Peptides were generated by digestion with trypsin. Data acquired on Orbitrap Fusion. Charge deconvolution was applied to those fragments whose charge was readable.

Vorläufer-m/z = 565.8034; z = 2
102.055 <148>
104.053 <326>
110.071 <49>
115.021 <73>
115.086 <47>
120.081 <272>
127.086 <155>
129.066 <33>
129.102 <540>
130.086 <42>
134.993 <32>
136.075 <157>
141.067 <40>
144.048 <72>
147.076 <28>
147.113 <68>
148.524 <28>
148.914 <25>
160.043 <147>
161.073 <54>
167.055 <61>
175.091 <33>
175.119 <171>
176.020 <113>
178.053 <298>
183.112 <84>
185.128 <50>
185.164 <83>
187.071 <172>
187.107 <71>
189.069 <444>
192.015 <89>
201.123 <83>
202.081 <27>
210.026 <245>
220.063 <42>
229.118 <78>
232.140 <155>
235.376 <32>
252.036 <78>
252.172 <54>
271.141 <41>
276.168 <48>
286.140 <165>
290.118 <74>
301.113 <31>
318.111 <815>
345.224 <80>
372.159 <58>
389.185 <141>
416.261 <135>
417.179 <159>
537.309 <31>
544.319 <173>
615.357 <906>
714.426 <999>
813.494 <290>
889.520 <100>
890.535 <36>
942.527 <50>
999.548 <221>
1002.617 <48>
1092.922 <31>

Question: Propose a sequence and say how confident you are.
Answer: MGEVVAQALGR
Estimated probability: 99%

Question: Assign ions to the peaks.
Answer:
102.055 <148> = immonium E
104.053 <326> = immonium M
110.071 <49> = ?
115.021 <73> = ?
115.086 <47> = ?
120.081 <272> = ?
127.086 <155> = ?
129.066 <33> = ?
129.102 <540> = ?
130.086 <42> = ?
134.993 <32> = ?
136.075 <157> = ?
141.067 <40> = ?
144.048 <72> = ?
147.076 <28> = ?
147.113 <68> = ?
148.524 <28> = ?
148.914 <25> = ?
160.043 <147> = ?
161.073 <54> = a2
167.055 <61> = ?
175.091 <33> = ?
175.119 <171> = y1
176.020 <113> = ?
178.053 <298> = ?
183.112 <84> = ?
185.128 <50> = internal AL
185.164 <83> = ?
187.071 <172> = internal GE
187.107 <71> = ?
189.069 <444> = b2
192.015 <89> = ?
201.123 <83> = internal EV-CO
202.081 <27> = ?
210.026 <245> = ?
220.063 <42> = ?
229.118 <78> = internal EV
232.140 <155> = y2
235.376 <32> = ?
252.036 <78> = ?
252.172 <54> = ?
271.141 <41> = internal AQA
276.168 <48> = ?
286.140 <165> = internal GEV
290.118 <74> = a3
301.113 <31> = ?
318.111 <815> = b3
345.224 <80> = y3
372.159 <58> = ?
389.185 <141> = a4
416.261 <135> = y4
417.179 <159> = b4
537.309 <31> = ?
544.319 <173> = y5
615.357 <906> = y6
714.426 <999> = y7
813.494 <290> = y8
889.520 <100> = ?
890.535 <36> = ?
942.527 <50> = ?
999.548 <221> = y10
1002.617 <48> = ?
1092.922 <31> = ?